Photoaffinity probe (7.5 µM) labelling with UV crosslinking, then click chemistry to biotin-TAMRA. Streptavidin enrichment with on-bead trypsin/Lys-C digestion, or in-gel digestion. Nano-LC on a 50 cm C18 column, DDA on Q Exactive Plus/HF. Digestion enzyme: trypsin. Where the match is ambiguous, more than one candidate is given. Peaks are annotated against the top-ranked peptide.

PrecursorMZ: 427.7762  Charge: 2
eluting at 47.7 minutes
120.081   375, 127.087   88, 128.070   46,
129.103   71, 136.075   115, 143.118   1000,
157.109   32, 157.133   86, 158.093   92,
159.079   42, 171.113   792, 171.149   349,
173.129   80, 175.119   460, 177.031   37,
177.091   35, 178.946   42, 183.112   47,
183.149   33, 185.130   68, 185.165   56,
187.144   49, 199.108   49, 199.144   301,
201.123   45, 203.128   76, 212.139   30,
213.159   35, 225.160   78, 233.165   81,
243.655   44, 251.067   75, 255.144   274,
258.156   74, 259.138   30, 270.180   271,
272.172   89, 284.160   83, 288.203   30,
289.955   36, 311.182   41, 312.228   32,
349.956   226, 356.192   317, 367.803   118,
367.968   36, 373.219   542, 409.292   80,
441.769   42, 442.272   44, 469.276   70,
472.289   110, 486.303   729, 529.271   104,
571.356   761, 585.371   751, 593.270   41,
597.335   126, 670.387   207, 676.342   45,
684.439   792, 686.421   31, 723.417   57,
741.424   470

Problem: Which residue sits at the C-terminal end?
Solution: Arginine, i.e. R.

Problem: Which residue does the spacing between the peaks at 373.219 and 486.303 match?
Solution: They sit 113.084 apart, and that matches leucine or isoleucine (L/I) (residue mass 113.084).

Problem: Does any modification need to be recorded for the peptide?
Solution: None.

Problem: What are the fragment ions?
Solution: 175.119 is y1 +R | 373.219 is y3 +PT | 486.303 is y4 +L | 243.655 is y4++ | 585.371 is y5 +V | 684.439 is y6 +V | 171.113 is b2 +AV | 270.180 is b3 +V | 157.109 is y1-H2O | 158.093 is y1-NH3 | 258.156 is y2-H2O | 259.138 is y2-NH3 | 356.192 is y3-NH3 | 469.276 is y4-NH3 | 143.118 is a2 | 171.149 is int. VV-CO | 185.165 is int. VL-CO | 199.108 is int. PT | 199.144 is int. VV | 213.159 is int. VL | 312.228 is int. VVL

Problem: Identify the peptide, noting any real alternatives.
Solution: {"AVVVLPTR": "firm, 98%"}

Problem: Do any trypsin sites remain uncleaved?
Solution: No missed sites.

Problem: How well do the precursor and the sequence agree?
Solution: m/z calculated: 427.7765. Resulting error: -0.8 ppm.

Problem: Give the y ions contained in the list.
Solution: y1, y3, y4, y5 and y6.

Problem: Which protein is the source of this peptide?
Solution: ATP-dependent RNA helicase (PTSG_07250, F2UEH5, Salpingoeca rosetta), residues 316 to 323.